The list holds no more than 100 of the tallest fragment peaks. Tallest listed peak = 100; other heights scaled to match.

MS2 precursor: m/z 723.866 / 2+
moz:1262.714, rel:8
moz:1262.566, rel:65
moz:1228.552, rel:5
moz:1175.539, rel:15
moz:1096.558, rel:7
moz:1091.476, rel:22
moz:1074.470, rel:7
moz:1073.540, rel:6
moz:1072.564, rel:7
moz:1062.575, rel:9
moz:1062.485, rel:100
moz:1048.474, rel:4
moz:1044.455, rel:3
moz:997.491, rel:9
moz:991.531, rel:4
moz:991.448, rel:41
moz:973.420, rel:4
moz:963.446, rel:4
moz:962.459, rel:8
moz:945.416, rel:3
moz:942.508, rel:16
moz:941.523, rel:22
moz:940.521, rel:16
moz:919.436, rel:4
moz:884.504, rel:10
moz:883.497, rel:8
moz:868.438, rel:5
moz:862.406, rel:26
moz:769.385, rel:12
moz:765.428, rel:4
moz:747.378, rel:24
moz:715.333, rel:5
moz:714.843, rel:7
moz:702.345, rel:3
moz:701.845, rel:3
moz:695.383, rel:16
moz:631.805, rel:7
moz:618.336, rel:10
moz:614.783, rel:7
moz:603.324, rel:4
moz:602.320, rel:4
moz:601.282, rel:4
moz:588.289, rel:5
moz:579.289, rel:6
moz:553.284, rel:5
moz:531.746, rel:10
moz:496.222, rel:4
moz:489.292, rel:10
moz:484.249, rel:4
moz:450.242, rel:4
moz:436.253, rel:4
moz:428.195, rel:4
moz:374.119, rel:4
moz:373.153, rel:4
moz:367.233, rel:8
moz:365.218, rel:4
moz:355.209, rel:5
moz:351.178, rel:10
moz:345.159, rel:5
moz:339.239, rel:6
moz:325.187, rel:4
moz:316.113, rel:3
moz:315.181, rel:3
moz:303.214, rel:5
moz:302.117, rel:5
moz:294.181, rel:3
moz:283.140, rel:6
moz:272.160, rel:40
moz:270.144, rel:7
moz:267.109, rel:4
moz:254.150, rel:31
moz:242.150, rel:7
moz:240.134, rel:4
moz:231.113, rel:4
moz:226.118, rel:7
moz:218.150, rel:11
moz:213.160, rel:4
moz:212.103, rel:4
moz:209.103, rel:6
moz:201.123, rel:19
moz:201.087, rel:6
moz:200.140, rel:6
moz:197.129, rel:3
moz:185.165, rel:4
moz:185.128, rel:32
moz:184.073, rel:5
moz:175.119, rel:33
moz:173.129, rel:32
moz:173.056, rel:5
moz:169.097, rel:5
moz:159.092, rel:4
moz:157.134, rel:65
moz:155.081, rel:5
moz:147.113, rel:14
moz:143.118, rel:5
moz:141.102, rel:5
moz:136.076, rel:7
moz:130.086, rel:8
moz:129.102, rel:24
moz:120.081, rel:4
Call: AISIAEDEEWKR 80% / AISLAEDEEWKR 15%
These differ only by I and L, which have the same mass.
Measured neutral mass: 1445.717 Da
Marked peaks for the leading candidate: 157.13 a_2, 159.09 imm. W, 173.13 IS-CO internal, 175.12 y_1, 185.13 b_2, 201.09 AE internal, 201.12 IS internal, 254.15 b_3-H2O, 272.16 b_3, 303.21 y_2, 315.18 WK internal, 316.11 AED internal, 367.23 b_4-H2O, 374.12 EDE internal, 489.29 y_3, 531.75 y_8++, 579.29 y_9-H2O++, 588.29 y_9++, 618.34 y_4, 631.81 y_10++, 747.38 y_5, 862.41 y_6, 991.45 y_7, 1062.49 y_8

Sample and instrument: The sample under study is from Homo sapiens. The sample: clinical group: histologically normal; time: fetal; material: liver; extract: basic reversed-phase peptide fractionation; method: basic reversed-phase fractionation, LTQ Orbitrap Elite; fraction: 17. The fragments were produced by HCD.